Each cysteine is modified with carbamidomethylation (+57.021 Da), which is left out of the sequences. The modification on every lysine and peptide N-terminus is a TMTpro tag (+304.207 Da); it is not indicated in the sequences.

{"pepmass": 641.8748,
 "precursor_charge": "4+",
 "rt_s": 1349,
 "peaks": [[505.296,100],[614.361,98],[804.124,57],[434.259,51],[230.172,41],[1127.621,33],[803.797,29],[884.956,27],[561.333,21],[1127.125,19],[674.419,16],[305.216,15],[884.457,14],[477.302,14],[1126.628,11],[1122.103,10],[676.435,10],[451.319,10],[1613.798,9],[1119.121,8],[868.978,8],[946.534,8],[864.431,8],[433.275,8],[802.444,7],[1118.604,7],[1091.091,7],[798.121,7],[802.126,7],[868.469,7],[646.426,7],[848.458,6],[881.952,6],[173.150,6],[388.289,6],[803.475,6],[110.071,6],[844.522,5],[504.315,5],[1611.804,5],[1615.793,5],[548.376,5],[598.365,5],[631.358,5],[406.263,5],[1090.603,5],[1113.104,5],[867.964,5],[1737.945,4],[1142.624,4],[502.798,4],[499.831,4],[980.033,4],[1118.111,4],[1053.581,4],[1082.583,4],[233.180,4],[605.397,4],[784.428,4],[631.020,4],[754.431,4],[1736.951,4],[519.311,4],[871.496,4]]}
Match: EVENEKNDKDK
Match confidence: 0.90
Chemical formula: C86[13C]28H190N20[15N]8O36
Error: +3.9 ppm
Explained intensity: 22%
Backbone bonds with an ion: 4 of 10
Observed mass: 2563.470 Da
Residues whose order the peaks leave open: V2-K6, N7-D8, K9-D10
Assignments: y5++ 614.361; b1 434.259; cleaved tag 305.216; y1 451.319; a1 406.263; y3++ 499.831

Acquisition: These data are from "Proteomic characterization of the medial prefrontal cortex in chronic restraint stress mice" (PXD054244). The sample under study is from Mus musculus. Sample details: material: medial prefrontal cortex. Digestion enzyme: trypsin. MS instrument: Orbitrap Fusion Lumos.